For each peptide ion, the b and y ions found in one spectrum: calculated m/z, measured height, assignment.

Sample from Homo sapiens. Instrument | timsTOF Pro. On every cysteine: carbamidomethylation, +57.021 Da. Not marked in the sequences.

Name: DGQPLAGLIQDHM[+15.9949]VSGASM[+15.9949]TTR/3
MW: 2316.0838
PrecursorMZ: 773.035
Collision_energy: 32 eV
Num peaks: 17
301.1143 89 b3
398.1670 53 b4
511.2511 58 b5
582.2882 22 b6
605.2712 71 y11²⁺
611.2817 49 y5
662.7847 46 y12²⁺
739.3403 63 y7
752.3937 26 b8
783.3560 89 y14²⁺
826.3723 9 y8
839.8980 44 y15²⁺
868.4088 100 y16²⁺
903.9273 60 y17²⁺
960.4693 86 y18²⁺
1008.9957 63 y19²⁺
1072.4762 24 y10

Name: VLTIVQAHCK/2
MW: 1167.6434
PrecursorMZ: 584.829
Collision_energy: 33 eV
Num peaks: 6
444.2024 37 y3
515.2395 63 y4
643.2980 26 y5
742.3665 77 y6
855.4506 100 y7
956.4982 53 y8

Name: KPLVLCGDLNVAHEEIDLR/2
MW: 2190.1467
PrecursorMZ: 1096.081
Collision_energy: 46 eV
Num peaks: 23
288.2030 93 y2
339.2391 100 b3
403.2299 52 y3
438.3075 22 b4
516.3140 47 y4
551.3915 43 b5
645.3566 36 y5
711.4222 60 b6
768.4437 71 b7
774.3992 36 y6
883.4706 23 b8
911.4581 43 y7
982.4952 40 y8
996.5547 85 b9
1081.5636 25 y9
1110.5975 27 b10
1195.6066 41 y10
1209.6660 28 b11
1280.7031 21 b12
1308.6907 59 y11
1423.7175 12 y12
1546.8046 23 b14
1640.7697 10 y14

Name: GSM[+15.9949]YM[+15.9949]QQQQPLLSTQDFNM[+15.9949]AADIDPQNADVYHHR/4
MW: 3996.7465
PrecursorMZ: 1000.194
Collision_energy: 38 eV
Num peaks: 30
292.0962 42 b3
455.1595 64 b4
602.1949 35 b5
612.3001 9 y4
618.7971 53 y10²⁺
676.3105 38 y11²⁺
711.3685 47 y5
730.2535 19 b6
732.8525 39 y12²⁺
790.3660 47 y13²⁺
825.8846 45 y14²⁺
826.3954 100 y6
858.3121 23 b7
861.4031 60 y15²⁺
897.4326 65 y7
934.9208 57 y16²⁺
986.3706 53 b8
991.9423 47 y17²⁺
1065.4766 68 y18²⁺
1114.4292 55 b9
1122.9900 65 y19²⁺
1187.0193 55 y20²⁺
1236.5868 38 y10
1237.5431 55 y21²⁺
1281.0591 45 y22²⁺
1324.5660 64 b11
1337.6012 25 y23²⁺
1442.6696 23 y25²⁺
1524.6821 41 b13
1650.7620 21 y14

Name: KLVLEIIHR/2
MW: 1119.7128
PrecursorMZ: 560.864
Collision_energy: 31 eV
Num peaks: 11
242.1863 68 b2
312.1779 100 y2
425.2619 83 y3
454.3388 85 b4
538.3460 74 y4
583.3813 50 b5
667.3886 85 y5
780.4727 85 y6
809.5495 38 b7
879.5411 32 y7
992.6251 88 y8

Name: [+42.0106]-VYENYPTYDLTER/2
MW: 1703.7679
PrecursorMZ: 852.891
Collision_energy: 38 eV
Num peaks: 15
305.1496 77 b2
405.2092 21 y3
434.1922 87 b3
518.2933 19 y4
548.2351 92 b4
633.3203 52 y5
711.2985 49 b5
796.3835 28 y6
808.3512 51 b6
897.4312 53 y7
994.4840 100 y8
1157.5474 37 y9
1271.5902 7 y10
1400.6328 19 y11
1401.6208 16 b11

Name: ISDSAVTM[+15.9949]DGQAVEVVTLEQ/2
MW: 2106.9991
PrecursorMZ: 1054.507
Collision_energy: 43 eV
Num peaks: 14
389.2031 36 y3
474.2195 63 b5
490.2508 91 y4
573.2878 73 b6
589.3192 100 y5
674.3356 59 b7
688.3876 90 y6
817.4302 14 y7
821.3710 17 b8
987.5357 14 y9
1192.5150 54 b12
1291.5835 54 b13
1420.6261 41 b14
1519.6945 30 b15